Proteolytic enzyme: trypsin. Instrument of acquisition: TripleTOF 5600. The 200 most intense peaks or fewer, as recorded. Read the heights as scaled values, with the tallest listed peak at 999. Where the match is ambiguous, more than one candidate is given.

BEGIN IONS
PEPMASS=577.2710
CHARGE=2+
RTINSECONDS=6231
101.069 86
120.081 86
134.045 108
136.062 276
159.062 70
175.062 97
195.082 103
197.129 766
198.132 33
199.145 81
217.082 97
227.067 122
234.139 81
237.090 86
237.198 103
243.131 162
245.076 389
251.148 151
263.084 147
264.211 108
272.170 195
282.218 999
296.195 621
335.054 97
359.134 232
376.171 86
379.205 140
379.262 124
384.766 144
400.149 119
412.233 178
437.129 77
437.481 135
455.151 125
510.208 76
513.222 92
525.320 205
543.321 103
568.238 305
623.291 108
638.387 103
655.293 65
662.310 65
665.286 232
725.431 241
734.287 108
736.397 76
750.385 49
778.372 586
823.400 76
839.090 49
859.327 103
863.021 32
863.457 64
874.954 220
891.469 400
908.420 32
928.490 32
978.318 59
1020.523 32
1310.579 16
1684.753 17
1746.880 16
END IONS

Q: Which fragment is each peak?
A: 134.05 is y1 +D, 263.08 is y2 +E, 376.17 is y3 +I, 251.15 is b2 +LH, 568.24 is b5 +SDD, 665.29 is b6 +P, 778.37 is b7 +I, 891.47 is b8 +I, 245.08 is y2-H2O, 863.46 is a8, 455.15 is internal HSDD

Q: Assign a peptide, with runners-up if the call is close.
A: {"LHSDDPIIED": 0.99}

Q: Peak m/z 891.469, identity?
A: The peak at m/z 891.469 is b8: the first 8 residues (LHSDDPII), charge 1+.